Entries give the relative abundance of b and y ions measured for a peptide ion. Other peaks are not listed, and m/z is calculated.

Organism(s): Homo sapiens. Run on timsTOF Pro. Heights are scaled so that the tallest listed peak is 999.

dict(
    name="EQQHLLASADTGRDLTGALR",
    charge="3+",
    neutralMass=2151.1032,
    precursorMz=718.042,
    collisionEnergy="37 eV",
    ions=[(359.240, 581, "y3"), (517.309, 491, "y5"), (523.226, 958, "b4"), (530.299, 483, "y10^2"), (587.812, 999, "y11^2"), (630.393, 450, "y6"), (636.310, 410, "b5"), (666.847, 941, "y13^2"), (702.365, 663, "y14^2"), (749.394, 369, "b6"), (758.908, 729, "y15^2"), (761.866, 802, "b14^2"), (815.450, 672, "y16^2"), (818.408, 344, "b15^2"), (883.979, 761, "y17^2"), (948.008, 770, "y18^2"), (1059.591, 410, "y10"), (1093.527, 311, "b10")]
)

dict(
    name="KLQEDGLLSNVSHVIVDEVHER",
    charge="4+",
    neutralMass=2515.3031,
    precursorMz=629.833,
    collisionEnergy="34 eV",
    ions=[(441.220, 449, "y3"), (442.217, 362, "y7^2"), (616.823, 775, "y10^2"), (660.339, 811, "y11^2"), (669.331, 659, "y5"), (671.336, 601, "b6"), (760.907, 652, "b14^2"), (766.894, 695, "y13^2"), (784.358, 362, "y6"), (784.420, 536, "b7"), (810.410, 999, "y14^2"), (817.449, 427, "b15^2"), (866.952, 384, "y15^2"), (883.427, 188, "y7"), (924.497, 456, "b17^2"), (996.511, 159, "y8"), (1009.519, 528, "y18^2"), (1098.579, 261, "b10"), (1232.638, 72, "y10")]
)

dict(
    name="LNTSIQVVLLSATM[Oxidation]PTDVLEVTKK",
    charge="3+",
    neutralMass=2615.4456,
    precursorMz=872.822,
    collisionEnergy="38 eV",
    ions=[(329.182, 652, "b3"), (376.255, 966, "y3"), (529.298, 669, "b5"), (565.327, 694, "y10^2"), (604.366, 611, "y5"), (638.844, 751, "y11^2"), (657.357, 165, "b6"), (689.368, 553, "y12^2"), (724.887, 908, "y13^2"), (756.425, 438, "b7"), (768.403, 652, "y14^2"), (824.945, 999, "y15^2"), (881.487, 355, "y16^2"), (931.021, 702, "y17^2"), (931.546, 396, "y8"), (968.578, 157, "b9"), (980.555, 759, "y18^2"), (1044.585, 826, "y19^2"), (1101.127, 627, "y20^2"), (1129.646, 446, "y10"), (1144.643, 660, "y21^2"), (1195.167, 446, "y22^2"), (1252.188, 875, "y23^2")]
)